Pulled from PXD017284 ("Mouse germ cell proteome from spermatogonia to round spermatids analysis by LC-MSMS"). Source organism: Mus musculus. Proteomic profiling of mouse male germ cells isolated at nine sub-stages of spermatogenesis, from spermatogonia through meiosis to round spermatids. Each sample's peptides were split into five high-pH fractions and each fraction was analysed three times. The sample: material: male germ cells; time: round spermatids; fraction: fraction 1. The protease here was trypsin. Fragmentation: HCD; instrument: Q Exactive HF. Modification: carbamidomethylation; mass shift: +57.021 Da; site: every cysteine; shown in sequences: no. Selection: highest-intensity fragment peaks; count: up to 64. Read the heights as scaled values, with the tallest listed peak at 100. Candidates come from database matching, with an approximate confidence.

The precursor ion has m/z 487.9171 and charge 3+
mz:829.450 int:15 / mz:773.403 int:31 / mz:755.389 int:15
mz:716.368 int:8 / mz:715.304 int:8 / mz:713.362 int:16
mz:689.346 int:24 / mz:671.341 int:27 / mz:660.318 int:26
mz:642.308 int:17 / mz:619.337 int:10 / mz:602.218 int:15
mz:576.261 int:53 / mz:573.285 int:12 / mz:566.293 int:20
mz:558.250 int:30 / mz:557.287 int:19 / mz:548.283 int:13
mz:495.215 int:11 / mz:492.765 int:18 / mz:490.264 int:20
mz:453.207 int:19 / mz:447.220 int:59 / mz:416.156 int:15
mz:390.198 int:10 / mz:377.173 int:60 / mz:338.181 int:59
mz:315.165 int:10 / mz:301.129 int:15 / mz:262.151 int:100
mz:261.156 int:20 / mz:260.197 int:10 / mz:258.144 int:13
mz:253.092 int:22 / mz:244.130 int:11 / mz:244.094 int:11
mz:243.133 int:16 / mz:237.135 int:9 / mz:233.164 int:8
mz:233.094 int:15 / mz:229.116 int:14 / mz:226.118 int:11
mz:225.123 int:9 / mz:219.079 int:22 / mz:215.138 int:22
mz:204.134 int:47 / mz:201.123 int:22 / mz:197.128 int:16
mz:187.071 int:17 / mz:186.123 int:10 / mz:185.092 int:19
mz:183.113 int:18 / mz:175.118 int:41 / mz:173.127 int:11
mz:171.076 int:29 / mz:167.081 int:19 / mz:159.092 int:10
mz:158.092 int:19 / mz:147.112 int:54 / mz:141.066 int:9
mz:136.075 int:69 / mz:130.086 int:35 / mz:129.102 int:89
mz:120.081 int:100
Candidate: KSELN[Deamidated]SLLEGGEGK
How sure: fairly high, 95%
Other contenders: none
Modified residues: deamidation on N5
Formula: C61H104N16O25
Matched intensity: 33%
Backbone bonds with an ion: 8 of 13
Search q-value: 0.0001
From protein: WD repeat-containing protein 35 (Wdr35, Q8BND3)
Protein positions: 1123-1136
Organism: Mus musculus
Order not fixed by the main ion series: K1-N5, G11-E12
Ion assignments:
m/z 147.112: y1 +K
m/z 204.134: y2 +G
m/z 390.198: y4 +GE
m/z 447.220: y5 +G
m/z 576.261: y6 +E
m/z 689.346: y7 +L
m/z 573.285: b5
m/z 660.318: b6 +S
m/z 773.403: b7 +L
m/z 129.102: y1-H2O
m/z 130.086: y1-NH3
m/z 186.123: y2-H2O
m/z 315.165: y3-H2O
m/z 558.250: y6-H2O
m/z 642.308: b6-H2O
m/z 755.389: b7-H2O
m/z 244.094: internal-EGG